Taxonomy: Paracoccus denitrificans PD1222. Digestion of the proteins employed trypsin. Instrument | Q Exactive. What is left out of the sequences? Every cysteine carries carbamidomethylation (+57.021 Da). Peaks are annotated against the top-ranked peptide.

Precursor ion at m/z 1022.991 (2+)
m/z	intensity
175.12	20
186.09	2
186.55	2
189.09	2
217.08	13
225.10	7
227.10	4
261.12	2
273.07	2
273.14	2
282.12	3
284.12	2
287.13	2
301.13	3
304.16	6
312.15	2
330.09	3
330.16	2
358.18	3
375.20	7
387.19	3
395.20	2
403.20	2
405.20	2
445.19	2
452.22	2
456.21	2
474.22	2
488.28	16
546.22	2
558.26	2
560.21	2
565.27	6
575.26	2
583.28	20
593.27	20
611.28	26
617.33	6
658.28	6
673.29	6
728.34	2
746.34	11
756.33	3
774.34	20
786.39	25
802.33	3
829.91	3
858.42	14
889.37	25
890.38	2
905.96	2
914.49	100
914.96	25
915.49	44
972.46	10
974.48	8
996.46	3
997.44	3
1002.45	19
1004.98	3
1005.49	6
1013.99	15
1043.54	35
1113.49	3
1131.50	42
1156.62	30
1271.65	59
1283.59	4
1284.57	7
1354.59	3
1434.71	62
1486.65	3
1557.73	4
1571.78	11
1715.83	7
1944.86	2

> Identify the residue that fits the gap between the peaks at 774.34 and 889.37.
A gap of 115.03 fits aspartate (D), residue mass 115.03.

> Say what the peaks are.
{"y1": 175.12, "a2": 189.09, "b2": 217.08, "int. SH": 225.10, "int. EP": 227.10, "int. HY-CO": 273.14, "int. GSH": 282.12, "y2-NH3": 287.13, "int. HY": 301.13, "y2": 304.16, "b3-H2O": 312.15, "b3": 330.16, "y3-NH3": 358.18, "y3": 375.20, "b4": 387.19, "int. LGSH": 395.20, "b5-H2O": 456.21, "b5": 474.22, "y4": 488.28, "a6": 583.28, "b6-H2O": 593.27, "b6": 611.28, "y5": 617.33, "a7": 746.34, "b7-H2O": 756.33, "b7": 774.34, "y13++": 786.39, "y14++": 829.91, "y15++": 858.42, "b8": 889.37, "y16-H2O++": 905.96, "y8": 914.49, "y16++": 914.96, "b9": 1002.45, "parent-H2O++": 1013.99, "y9": 1043.54, "b10-H2O": 1113.49, "b10": 1131.50, "y10": 1156.62, "y11": 1271.65, "y12": 1434.71, "b14": 1557.73, "y13": 1571.78, "y15": 1715.83}

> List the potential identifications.
SELGSHYDLEPSLELAER
How sure: high
Close rivals: -